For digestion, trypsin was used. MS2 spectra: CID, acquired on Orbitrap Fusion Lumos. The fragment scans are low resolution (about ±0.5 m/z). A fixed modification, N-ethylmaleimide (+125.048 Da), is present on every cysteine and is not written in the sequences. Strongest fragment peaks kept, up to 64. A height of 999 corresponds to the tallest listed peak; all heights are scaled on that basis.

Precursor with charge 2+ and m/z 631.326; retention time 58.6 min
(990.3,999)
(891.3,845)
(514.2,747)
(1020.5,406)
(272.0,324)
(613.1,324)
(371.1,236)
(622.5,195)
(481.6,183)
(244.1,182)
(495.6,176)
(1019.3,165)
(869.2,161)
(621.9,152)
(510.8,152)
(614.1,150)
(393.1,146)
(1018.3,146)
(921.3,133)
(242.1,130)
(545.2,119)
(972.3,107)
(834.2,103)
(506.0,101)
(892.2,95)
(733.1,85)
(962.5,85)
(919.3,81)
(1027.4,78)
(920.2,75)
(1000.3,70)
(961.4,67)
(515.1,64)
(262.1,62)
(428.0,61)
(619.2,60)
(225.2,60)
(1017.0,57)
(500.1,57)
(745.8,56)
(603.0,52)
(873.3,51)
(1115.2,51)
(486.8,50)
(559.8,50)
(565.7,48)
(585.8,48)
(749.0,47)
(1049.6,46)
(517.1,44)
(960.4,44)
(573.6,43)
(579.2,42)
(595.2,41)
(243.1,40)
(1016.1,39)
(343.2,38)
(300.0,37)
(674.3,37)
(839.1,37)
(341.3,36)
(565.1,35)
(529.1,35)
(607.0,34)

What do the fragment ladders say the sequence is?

The 2+ precursor at m/z 631.326 corresponds to a neutral mass of 1260.637 Da.

Series: y; read from: C-terminus; start: water plus a proton (19.018):
y2 262.1: +243.1 = maybe D + K/Q, or E + N, or G + W, or R + S; order not shown
y3 393.1: +131.0 = M
y4 506.0: +112.9 = L/I
y5 619.2: +113.2 = L/I
y6 733.1: +113.9 = N
y7 834.2: +101.1 = T
y8 891.3: +57.1 = G
y9 990.3: +99.0 = V
MH+ - last y ion: 271.3 = maybe D + R; order not shown

Start at 1.007 (a proton) and follow the b series from the N-terminus:
b? 272.0: +271.0 = maybe D + R; order not shown
b? 371.1: +99.1 = V
b? 428.0: +56.9 = G
b? 529.1: +101.1 = T
b? 869.2: +340.1 = unidentified residues
b? 1000.3: +131.1 = M
b? 1115.2: +114.9 = D
Last b ion to whole peptide (MH+, less water): 128.4 = K/Q

That gives [271.0 Da]VGTNLLMD(K/Q); these steps do not settle the rest. L = Leu or Ile.

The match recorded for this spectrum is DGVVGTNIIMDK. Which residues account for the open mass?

271.0: DGV, 271.117 by calculation
The whole peptide comes to 1260.638 Da, against 1260.637 measured.

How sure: very strong
Annotated peaks: 262.1 = y2; 393.1 = y3; 506.0 = y4; 619.2 = y5; 733.1 = y6; 834.2 = y7; 891.3 = y8; 990.3 = y9; 495.6 = y9++; 545.2 = y10++; 573.6 = y11++; 272.0 = b3; 371.1 = b4; 428.0 = b5; 529.1 = b6; 869.2 = b9; 1000.3 = b10; 1115.2 = b11; 873.3 = y8-H2O; 343.2 = a4; 244.1 = a3 or y2-H2O; 972.3 = y9-H2O or a10; 621.9 = prec-H2O++; 892.2 = y8 iso1